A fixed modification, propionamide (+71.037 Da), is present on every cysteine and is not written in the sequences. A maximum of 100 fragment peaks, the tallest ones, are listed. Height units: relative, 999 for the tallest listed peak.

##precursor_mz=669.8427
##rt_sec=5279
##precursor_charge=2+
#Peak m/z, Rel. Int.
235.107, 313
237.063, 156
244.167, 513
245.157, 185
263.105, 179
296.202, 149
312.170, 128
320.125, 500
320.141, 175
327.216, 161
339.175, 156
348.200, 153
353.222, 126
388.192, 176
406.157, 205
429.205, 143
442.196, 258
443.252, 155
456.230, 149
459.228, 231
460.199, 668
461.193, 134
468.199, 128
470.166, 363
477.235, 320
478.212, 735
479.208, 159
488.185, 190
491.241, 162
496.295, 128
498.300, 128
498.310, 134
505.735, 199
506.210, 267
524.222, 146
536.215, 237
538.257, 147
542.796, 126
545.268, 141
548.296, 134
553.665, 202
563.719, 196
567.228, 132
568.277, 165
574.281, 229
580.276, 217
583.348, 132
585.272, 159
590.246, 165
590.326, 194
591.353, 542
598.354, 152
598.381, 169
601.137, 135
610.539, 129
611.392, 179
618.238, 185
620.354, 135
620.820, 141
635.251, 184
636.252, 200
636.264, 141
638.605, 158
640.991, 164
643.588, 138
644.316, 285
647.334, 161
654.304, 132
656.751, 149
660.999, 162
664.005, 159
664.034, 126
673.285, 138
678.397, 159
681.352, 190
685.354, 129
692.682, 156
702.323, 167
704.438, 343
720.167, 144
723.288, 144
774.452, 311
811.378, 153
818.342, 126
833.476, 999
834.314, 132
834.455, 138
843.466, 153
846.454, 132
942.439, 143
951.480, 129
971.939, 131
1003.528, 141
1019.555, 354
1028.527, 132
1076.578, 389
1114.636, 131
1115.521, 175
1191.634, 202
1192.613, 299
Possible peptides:
1. FDGWEISFIPK | almost certain
Precursor error: +3.9 ppm | Explained intensity: 27% | Bond coverage: 6 of 10 | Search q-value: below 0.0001 | Source protein: Tenascin-R (TNR, Q92752) | Protein's organism: Homo sapiens | Termini: one end was not made by the enzyme
Fragment assignments:
  244.167 y(2)
  591.353 y(5)
  704.438 y(6)
  833.476 y(7)
  1019.555 y(8)
  1076.578 y(9)
  263.105 b(2)
  320.125 b(3)
  506.210 b(4)
  635.251 b(5)
  235.107 a(2)
  478.212 a(4)
  477.235 EISF internal

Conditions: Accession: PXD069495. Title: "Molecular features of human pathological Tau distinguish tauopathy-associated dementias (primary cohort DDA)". Source species: Homo sapiens. Sample conditions: material: cerebral cortex; clinical group: chronic traumatic encephalopathy; extract: sarkosyl-insoluble fraction. Proteolysis: trypsin. Mass spectrometer: timsTOF Pro.